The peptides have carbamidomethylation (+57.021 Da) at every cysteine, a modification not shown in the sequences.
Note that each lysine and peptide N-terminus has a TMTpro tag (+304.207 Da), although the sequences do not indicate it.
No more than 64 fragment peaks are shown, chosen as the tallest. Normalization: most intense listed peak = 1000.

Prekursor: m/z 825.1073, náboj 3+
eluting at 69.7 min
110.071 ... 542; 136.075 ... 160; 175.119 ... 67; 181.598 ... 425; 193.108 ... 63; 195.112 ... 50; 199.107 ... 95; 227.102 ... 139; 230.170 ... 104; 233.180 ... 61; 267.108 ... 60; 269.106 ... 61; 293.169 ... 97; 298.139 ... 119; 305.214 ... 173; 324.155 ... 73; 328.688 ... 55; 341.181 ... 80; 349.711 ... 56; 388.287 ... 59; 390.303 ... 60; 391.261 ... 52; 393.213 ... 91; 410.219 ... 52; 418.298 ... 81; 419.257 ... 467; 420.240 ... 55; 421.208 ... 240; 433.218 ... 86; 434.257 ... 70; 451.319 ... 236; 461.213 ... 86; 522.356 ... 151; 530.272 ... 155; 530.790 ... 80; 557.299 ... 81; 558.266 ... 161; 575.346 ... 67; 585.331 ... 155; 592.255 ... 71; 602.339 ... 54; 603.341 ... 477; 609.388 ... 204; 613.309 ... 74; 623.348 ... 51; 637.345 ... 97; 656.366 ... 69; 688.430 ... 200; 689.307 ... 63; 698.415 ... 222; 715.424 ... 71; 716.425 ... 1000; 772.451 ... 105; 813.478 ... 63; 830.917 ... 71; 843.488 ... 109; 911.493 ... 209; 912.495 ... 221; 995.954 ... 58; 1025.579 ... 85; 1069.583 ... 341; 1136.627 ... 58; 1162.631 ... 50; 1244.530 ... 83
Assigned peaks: 451.319 (y1+ +K), 522.356 (y2+ +A), 609.388 (y3+ +S), 772.451 (y4+ +Y), 843.488 (y5+ +A), 1069.583 (y7+ +PE), 830.917 (y12++), 419.257 (b1+ +N), 603.341 (b3+ +PS), 716.425 (b4+ +L), 813.478 (b5+ +P), 1136.627 (b8+ +PPE), 637.345 (b9++ +H), 585.331 (b3-H2O+), 698.415 (b4-H2O+), 391.261 (a1+), 575.346 (a3+), 688.430 (a4+), 195.112 (internal PP), 199.107 (internal PE-CO), 227.102 (internal PE), 267.108 (internal EH), 269.106 (internal HM), 298.139 (internal PEA), 324.155 (internal PPE), 421.208 (internal PPPE), 461.213 (internal PPEH), 558.266 (internal PPPEH), 592.255 (internal PPEHM), 689.307 (internal PPPEHM), 110.071 (Imm-H), 136.075 (Imm-Y), 305.214 (cleaved tag)
Peptide call: NPSLPPPEHMPEAYSAK
P(correct): 99%
Lower-ranked matches: none
PTMs: only the fixed ones
Elemental formula: C99[13C]14H175N23[15N]4O32S
Mass error: +1.3 ppm
Matched intensity: 68%
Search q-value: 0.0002
Protein match: Dihydropyrimidine dehydrogenase [NADP(+)] (Dpyd, Q8CHR6)
Organism: Mus musculus
Neutral mass: 2472.300 Da

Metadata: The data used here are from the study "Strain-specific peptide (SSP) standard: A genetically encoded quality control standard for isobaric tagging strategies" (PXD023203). In terms of species, the sample is from Mus musculus. Sample conditions: material: liver; mixed channels: liver from 8 mouse strains (129S1/SvImJ, A/J, C57BL/6J, CAST/EiJ, NOD/ShiLtJ, NZO/HlLtJ, PWK/PhJ, WSB/EiJ). Proteolytic enzyme: trypsin. The spectra come from Orbitrap Eclipse, and fragmentation was by HCD.